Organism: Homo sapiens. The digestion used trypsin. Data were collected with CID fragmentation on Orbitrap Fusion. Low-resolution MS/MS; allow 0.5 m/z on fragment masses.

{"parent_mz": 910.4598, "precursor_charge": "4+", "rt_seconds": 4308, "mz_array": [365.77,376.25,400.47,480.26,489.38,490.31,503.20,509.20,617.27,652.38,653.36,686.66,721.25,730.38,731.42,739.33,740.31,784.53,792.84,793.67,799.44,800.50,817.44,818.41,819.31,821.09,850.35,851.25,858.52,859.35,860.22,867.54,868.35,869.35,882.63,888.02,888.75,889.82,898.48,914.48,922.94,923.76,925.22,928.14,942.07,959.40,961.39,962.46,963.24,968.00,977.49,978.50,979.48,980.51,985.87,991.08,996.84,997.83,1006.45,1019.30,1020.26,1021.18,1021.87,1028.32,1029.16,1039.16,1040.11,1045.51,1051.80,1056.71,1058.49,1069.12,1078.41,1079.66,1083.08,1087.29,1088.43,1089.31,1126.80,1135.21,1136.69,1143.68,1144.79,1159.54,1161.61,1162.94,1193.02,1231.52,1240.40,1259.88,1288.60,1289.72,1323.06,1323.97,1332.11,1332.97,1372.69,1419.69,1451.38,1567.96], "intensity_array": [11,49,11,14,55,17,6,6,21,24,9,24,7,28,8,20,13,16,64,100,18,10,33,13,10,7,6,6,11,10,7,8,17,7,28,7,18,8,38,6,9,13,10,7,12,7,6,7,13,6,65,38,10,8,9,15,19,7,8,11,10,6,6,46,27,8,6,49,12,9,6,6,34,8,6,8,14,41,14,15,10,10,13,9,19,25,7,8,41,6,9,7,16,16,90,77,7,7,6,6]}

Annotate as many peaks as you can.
{"y1": 376.25, "y2": 489.38, "y3": 652.38, "y4": 739.33, "y5": 867.54, "y15^2": 1028.32, "y21^2": 1332.11, "b3": 503.20, "b4": 617.27, "b5": 730.38, "b6": 817.44, "b7": 977.49, "b9": 1161.61, "b14^2": 858.52, "b15^2": 922.94, "b6-H2O": 799.44, "b7-H2O": 959.40, "y2 isotope": 490.31, "y3 isotope": 653.36, "b5 isotope": 731.42, "y4 isotope": 740.31, "b6-H2O isotope": 800.50, "b6 isotope": 818.41, "b7 isotope": 978.50}

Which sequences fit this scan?
#1 [TMT6plex]-SADNLSC[Carbamidomethyl]PSPLNVMEPVTELMQEQSYLK[TMT6plex] (0.99)

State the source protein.
Protein ITPRID2 (ITPRID2, P28290), residues 1055 to 1082.

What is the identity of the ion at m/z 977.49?
m/z 977.49 is identified as b7, representing the first 7 residues (SADNLSC), charge 1+.

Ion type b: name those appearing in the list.
b3, b4, b5, b6, b7, b9, b14 and b15.

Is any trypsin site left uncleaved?
None present.